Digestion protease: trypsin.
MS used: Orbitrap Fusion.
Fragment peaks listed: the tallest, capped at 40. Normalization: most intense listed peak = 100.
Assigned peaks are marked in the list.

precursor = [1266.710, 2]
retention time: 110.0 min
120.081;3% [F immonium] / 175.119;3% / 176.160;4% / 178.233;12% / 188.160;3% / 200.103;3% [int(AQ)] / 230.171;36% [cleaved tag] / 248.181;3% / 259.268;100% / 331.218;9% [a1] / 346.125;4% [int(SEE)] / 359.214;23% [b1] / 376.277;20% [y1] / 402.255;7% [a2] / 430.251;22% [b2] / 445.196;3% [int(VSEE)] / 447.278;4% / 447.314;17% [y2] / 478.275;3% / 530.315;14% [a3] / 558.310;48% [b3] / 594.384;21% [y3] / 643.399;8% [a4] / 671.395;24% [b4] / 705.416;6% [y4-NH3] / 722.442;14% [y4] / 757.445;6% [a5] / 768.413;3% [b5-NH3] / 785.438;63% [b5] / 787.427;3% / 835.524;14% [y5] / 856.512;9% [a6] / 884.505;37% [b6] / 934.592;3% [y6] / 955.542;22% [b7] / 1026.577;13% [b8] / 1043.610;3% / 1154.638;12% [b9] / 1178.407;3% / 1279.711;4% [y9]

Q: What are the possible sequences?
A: (tmt)-EAQLNVAAQVSEEVLQFAK(tmt) (99%)